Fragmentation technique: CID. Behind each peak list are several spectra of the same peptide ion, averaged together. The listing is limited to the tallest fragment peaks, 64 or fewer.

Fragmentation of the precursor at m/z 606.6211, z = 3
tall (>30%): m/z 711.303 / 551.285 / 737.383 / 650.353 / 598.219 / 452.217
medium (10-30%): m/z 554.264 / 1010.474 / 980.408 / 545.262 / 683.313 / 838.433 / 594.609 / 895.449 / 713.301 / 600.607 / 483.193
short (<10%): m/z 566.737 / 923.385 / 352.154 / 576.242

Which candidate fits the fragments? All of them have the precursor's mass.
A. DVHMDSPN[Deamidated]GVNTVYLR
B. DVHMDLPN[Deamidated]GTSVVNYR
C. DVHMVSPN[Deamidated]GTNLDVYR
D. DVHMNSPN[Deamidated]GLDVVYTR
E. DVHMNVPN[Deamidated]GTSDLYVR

Pick B, DVHMDLPN[Deamidated]GTSVVNYR. Match counts for b and y ions: 3 for A, 14 for B, 2 for C, 2 for D and 2 for E.

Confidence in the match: firm
Peak identities:
352.154 b3
452.217 y3
483.193 b4
545.262 y10-H2O++
551.285 y4
554.264 y10++
598.219 b5
600.607 p-H2O+++
650.353 y5
683.313 a6
711.303 b6
737.383 y6
838.433 y7
895.449 y8
923.385 b8
980.408 b9
1010.474 y9